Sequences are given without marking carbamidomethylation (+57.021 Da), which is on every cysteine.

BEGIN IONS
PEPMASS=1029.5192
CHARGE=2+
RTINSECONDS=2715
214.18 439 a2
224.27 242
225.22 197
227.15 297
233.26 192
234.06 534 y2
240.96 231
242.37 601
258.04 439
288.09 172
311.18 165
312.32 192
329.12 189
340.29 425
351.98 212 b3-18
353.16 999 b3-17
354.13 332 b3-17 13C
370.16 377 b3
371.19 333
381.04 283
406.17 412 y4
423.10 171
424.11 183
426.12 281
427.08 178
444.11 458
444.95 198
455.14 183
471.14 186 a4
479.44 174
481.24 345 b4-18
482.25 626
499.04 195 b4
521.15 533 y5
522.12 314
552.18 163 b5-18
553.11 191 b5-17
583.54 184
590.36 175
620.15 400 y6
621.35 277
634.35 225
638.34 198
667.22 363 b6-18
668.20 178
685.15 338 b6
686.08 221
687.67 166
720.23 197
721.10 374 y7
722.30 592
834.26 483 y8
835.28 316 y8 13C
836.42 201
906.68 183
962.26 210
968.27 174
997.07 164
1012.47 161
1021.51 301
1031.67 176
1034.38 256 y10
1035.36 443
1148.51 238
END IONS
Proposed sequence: QLQEADPELTVLTVDGDSK
Certainty: high, 99%
Alternatives: none close
Mods: none; Molecular formula: C87H144N22O35; Precursor mass error: +3.6 ppm; Matched intensity: 40%; Bonds covered: 10 of 18; Protein match: Deoxyguanosine kinase (dgk, P37530); Observed mass: 2057.024 Da; Order not fixed by the main ion series: Q1-Q3, A5-D6, P7-L9, T10-V11, G16-D17, S18-K19

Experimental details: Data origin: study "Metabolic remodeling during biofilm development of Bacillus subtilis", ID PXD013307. The material is from Bacillus subtilis subsp. subtilis NCIB 3610 = ATCC 6051 = DSM 10. Experimental condition: strain: NCIB 3610; material: pellicle biofilm cells; time: 32 h. Proteins were subjected to digestion with trypsin. Fragmentation by HCD. Fragment masses are of low resolution, good to about 0.5 m/z.